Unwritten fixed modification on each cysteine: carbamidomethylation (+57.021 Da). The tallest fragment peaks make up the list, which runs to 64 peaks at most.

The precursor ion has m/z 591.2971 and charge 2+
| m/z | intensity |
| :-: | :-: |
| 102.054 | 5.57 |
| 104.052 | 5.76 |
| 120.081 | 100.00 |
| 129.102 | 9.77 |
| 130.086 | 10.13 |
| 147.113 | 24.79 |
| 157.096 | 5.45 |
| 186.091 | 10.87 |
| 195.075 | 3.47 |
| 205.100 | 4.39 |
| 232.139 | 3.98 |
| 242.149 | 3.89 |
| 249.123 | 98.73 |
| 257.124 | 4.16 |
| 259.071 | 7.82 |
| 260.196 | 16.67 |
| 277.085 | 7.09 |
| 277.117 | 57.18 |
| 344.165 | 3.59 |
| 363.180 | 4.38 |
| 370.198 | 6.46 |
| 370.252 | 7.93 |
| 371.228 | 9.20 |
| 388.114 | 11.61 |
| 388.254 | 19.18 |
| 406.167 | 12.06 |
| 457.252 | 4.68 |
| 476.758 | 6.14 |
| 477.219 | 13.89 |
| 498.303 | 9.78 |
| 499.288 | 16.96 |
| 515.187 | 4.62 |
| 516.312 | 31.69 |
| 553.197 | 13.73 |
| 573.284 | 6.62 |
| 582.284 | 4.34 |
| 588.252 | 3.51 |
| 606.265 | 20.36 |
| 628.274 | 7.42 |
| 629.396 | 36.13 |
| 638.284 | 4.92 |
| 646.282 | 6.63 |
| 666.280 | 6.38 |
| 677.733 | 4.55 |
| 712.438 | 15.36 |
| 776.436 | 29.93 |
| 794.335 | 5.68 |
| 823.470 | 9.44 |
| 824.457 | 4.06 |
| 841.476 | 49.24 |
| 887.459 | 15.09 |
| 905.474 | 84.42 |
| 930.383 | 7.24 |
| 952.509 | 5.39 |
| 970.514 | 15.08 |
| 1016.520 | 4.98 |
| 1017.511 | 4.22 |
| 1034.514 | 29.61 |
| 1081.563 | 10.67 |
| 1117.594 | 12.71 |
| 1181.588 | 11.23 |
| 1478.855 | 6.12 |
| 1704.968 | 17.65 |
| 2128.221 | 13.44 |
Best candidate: FEEM[Oxidation]IQQIK - near certain, 99%
Modified residues: oxidation on M4
Chemical formula: C52H84N12O17S
Precursor error: -0.1 ppm
Intensity explained: 75%
Residues the ladder does not order: none
Marked peaks: imm F 120.081, a(2) 249.123, y(7) 905.474, b(2) 277.117, y(7)-CH4SO 841.476, y(5) 629.396, y(4) 516.312, y(6) 776.436, y(8) 1034.514, y(1) 147.113, y(3) 388.254, y(4)-NH3 499.288, y(2) 260.196, y(6)-CH4SO 712.438, y(7)-H2O 887.459, y(8)-CH4SO 970.514, b(4) 553.197, parent 1181.588, y(1)-NH3 130.086, y(4)-H2O 498.303, y(1)-H2O 129.102, y(3)-NH3 371.228, EM[Oxidation] internal 277.085, b(5) 666.280, imm M 104.052, b(6) 794.335, imm E 102.054, a(5) 638.284, parent-H2O²⁺ 582.284, QQ internal 257.124, IQ internal 242.149

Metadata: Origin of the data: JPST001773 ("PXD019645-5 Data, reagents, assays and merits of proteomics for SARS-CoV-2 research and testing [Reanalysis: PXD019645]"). Digestion of the proteins employed trypsin. The measurements were made on Orbitrap Fusion Lumos.